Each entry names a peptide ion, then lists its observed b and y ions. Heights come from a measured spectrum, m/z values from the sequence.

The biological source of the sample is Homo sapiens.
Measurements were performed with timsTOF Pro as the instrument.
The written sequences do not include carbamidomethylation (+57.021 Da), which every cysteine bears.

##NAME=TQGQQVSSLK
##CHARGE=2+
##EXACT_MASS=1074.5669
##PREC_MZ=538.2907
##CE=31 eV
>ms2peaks
230.114 : 999 = b2, 287.135 : 999 = b3, 347.229 : 734 = y3, 434.261 : 673 = y4, 533.329 : 544 = y5, 543.252 : 503 = b5, 661.388 : 353 = y6, 846.468 : 802 = y8

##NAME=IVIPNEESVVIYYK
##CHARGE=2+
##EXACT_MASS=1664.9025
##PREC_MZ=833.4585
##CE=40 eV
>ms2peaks
213.160 : 751 = b2, 310.176 : 589 = y2, 473.239 : 682 = y3, 586.324 : 999 = y4, 685.392 : 943 = y5, 784.460 : 341 = y6, 871.492 : 372 = y7, 981.525 : 304 = b9
1000.535 : 440 = y8, 1129.578 : 422 = y9, 1243.620 : 565 = y10, 1340.673 : 589 = y11, 1453.757 : 459 = y12

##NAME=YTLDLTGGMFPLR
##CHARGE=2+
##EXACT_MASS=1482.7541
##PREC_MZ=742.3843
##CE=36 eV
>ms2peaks
265.118 : 999 = b2, 385.256 : 568 = y3, 532.324 : 583 = y4, 606.313 : 946 = b5, 720.386 : 447 = y6, 777.408 : 568 = y7, 878.455 : 916 = y8, 991.539 : 726 = y9
1106.566 : 704 = y10, 1219.650 : 575 = y11